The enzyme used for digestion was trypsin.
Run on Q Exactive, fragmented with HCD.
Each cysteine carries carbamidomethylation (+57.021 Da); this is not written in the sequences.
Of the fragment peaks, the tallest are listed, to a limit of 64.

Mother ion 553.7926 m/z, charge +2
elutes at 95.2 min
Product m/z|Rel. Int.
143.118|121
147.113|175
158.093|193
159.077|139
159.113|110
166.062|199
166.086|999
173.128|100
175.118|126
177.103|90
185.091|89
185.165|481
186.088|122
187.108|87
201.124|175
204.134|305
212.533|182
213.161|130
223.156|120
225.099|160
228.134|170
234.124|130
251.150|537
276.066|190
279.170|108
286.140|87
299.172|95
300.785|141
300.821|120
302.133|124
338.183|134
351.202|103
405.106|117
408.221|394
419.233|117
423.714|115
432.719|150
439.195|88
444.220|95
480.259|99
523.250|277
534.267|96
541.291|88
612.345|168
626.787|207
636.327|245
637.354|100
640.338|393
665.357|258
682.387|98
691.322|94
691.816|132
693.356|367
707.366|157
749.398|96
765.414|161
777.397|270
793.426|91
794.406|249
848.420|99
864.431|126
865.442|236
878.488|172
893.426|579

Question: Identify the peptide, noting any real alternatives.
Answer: LQATGLDGFGK [0.90]

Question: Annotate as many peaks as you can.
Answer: 147.113 y1 | 204.134 y2 | 351.202 y3 | 408.221 y4 | 523.250 y5 | 636.327 y6 | 693.356 y7 | 794.406 y8 | 865.442 y9 | 187.108 y2-NH3 | 848.420 y9-NH3 | 286.140 int. GLD